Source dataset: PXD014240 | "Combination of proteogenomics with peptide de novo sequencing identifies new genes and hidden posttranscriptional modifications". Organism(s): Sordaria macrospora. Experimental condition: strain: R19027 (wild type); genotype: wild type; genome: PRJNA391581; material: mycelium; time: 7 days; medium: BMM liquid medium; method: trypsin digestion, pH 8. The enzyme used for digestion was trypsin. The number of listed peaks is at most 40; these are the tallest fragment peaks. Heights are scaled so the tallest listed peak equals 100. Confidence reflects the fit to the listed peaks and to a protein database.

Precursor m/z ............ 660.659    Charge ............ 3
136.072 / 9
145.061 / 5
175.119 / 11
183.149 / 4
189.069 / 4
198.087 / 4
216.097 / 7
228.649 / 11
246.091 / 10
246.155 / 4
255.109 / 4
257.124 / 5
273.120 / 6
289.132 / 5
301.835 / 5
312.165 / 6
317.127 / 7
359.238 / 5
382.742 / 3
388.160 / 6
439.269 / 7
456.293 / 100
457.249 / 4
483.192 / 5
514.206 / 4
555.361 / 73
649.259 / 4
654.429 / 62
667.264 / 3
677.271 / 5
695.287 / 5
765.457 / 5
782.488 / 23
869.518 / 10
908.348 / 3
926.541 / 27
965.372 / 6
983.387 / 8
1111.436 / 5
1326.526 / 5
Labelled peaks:
175.119 y1
246.155 y2
359.238 y3
456.293 y4
228.649 y4^2
555.361 y5
654.429 y6
782.488 y7
869.518 y8
926.541 y9
189.069 b2
246.091 b3
317.127 b4
388.160 b5
695.287 b8
983.387 b12
1111.436 b14
1326.526 b16
439.269 y4-NH3
765.457 y7-NH3
514.206 b7-H2O
677.271 b8-H2O
908.348 b11-H2O
965.372 b12-H2O
289.132 a4
145.061 internal GS
198.087 internal SQ-H2O
216.097 internal SQ
255.109 internal GSQ-H2O
257.124 internal GGAA
273.120 internal GSQ
Rank 1: MGGAAGSYSGSGAGSQVVPIAR 99%
Mods: none; Elemental formula: C82H134N26O29S; Intensity explained: 91%; Precursor neutral mass: 1978.955 Da